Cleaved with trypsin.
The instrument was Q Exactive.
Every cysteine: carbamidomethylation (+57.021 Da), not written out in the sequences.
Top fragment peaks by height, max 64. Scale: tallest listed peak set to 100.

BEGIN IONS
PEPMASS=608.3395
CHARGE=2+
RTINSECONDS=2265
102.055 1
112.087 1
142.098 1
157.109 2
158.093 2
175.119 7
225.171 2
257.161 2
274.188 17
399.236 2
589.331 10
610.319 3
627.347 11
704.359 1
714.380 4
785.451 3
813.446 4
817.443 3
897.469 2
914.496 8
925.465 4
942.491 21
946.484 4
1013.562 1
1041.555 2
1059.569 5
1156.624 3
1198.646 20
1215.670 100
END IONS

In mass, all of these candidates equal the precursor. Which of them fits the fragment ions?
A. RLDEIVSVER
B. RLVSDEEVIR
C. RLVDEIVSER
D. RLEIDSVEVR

Best fit: D
Ion matches (b and y): 7 for A, 4 for B, 4 for C and 13 for D.

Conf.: 99%
Fragment matches: 102.055 immonium E, 112.087 immonium R-NH3, 157.109 y1-H2O, 158.093 y1-NH3, 175.119 y1, 257.161 y2-NH3, 274.188 y2, 399.236 b3, 589.331 y5, 610.319 b5-NH3, 627.347 b5, 704.359 y6, 714.380 b6, 785.451 a7, 813.446 b7, 817.443 y7, 914.496 a8, 925.465 b8-NH3, 942.491 b8, 946.484 y8, 1013.562 a9, 1041.555 b9, 1059.569 y9, 1215.670 precursor